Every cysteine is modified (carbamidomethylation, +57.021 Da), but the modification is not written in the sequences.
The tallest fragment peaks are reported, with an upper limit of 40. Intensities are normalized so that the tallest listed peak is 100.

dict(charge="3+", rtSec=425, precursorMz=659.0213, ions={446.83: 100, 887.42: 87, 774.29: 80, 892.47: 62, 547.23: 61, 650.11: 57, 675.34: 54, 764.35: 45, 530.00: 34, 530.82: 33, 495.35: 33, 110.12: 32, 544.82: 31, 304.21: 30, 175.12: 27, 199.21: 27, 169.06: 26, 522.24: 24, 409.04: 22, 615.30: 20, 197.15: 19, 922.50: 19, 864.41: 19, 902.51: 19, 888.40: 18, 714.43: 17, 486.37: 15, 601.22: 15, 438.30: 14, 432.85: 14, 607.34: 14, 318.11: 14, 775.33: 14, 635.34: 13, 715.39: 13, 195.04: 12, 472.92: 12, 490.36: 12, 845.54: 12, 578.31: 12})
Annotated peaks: 175.12 [y1]; 547.23 [y5]; 675.34 [y6]; 774.29 [y7]; 887.42 [y8]; 409.04 [b3]; 522.24 [b4]; 635.34 [b5]; 318.11 [b5²⁺]; 764.35 [b6]; 892.47 [b7]; 446.83 [b7²⁺]; 495.35 [b8²⁺]; 544.82 [b9²⁺]; 486.37 [b8-H2O²⁺]; 864.41 [a7]; 601.22 [b10²⁺ or b16³⁺]; 110.12 [H immonium]; 775.33 [y7 M+1]; 888.40 [y8 M+1]
Peptide matches:
* HRDIIEQPVLVQGNSNR: 0.99
Modified residues: none | Molecular formula: C83H139N29O27 | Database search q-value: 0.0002 | Precursor neutral mass: 1974.042 Da | Order not fixed by the main ion series: H1-D3, G13-N16

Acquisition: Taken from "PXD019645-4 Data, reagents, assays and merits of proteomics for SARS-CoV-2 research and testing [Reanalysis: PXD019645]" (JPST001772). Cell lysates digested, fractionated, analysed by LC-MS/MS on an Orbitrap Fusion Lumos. Proteins were subjected to digestion with trypsin. Mass spectrometer used: Orbitrap Fusion Lumos. The fragment scans are low resolution (about ±0.5 m/z).